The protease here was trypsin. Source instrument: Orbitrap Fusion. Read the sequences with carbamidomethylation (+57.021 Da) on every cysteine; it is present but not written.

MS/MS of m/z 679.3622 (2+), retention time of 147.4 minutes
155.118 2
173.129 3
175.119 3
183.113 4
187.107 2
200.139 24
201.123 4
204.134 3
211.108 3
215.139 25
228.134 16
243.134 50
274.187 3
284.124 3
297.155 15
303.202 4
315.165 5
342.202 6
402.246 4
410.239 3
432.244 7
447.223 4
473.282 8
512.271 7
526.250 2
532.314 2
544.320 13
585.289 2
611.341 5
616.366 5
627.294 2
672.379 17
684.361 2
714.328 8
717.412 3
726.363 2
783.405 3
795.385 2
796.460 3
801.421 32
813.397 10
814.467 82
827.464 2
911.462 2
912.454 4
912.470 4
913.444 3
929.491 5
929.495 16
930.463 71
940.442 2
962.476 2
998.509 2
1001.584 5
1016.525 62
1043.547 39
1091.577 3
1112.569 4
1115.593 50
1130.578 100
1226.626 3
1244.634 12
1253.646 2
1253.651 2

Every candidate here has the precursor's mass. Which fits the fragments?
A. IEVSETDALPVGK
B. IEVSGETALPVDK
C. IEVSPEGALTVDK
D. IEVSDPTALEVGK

The answer is D. Matches among the b and y ions: 8 for A, 6 for B, 6 for C and 13 for D.

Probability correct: 0.99
Ions assigned: 204.134 y2, 303.202 y3, 432.244 y4, 616.366 y6, 717.412 y7, 814.467 y8, 929.495 y9, 1016.525 y10, 1115.593 y11, 1244.634 y12, 243.134 b2, 342.202 b3, 813.397 b8, 187.107 y2-NH3, 796.460 y8-H2O, 912.470 y9-NH3, 998.509 y10-H2O, 1226.626 y12-H2O, 526.250 b5-H2O, 795.385 b8-H2O, 215.139 a2, 512.271 int(PTALE), 611.341 int(PTALEV)
Likely interfering peptide: NLSIEEQAAQVR, 2+, precursor 679.36. Ions: 175.119 y1, 228.134 b2, 274.187 y2, 315.165 b3, 402.246 y3, 473.282 y4, 544.320 y5, 672.379 y6, 801.421 y7, 930.463 y8, 1043.547 y9, 1130.578 y10